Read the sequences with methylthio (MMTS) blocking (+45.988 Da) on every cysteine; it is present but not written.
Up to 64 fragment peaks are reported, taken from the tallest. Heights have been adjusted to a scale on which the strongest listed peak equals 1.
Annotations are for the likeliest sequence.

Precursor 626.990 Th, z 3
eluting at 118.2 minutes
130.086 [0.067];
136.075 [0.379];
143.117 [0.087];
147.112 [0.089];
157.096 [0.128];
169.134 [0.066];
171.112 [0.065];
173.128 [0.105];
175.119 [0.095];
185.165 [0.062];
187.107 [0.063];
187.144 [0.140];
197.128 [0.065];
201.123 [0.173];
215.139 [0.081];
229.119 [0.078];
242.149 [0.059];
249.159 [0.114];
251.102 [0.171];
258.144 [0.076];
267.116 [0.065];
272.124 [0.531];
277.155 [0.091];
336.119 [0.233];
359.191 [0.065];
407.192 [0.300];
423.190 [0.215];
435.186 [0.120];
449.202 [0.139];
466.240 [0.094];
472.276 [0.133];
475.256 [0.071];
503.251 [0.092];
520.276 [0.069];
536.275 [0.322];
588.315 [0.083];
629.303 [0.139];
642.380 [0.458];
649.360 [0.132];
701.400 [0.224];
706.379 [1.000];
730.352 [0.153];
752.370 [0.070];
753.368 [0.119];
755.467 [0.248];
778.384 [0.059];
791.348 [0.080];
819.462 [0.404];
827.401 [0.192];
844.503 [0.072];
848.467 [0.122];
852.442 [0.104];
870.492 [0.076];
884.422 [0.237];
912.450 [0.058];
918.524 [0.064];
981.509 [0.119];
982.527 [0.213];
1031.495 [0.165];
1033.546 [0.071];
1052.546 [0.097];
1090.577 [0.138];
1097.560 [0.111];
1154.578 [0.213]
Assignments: 175.119: y1; 466.240: y3; 629.303: y4; 730.352: y5; 827.401: y6; 884.422: y7; 1031.495: y8; 588.315: b5; 701.400: b6; 848.467: b7; 136.075: immonium Y
ID: KLM[Oxidation]AQIFFGPTYYQR
Certainty: 99%
Modified residues: oxidation on M3
Monoisotopic mass: 1877.9498 Da
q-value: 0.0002
Species: Saccharomyces cerevisiae
Order not fixed by the main ion series: K1-Q5, Y13-Q14

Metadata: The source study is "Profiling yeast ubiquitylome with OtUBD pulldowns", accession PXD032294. Species: Saccharomyces cerevisiae. The sample: material: whole cell lysate, affinity pulldown eluate; medium: YPD; time: mid-exponential phase. Proteolysis was carried out with trypsin. Spectra were acquired on Q Exactive.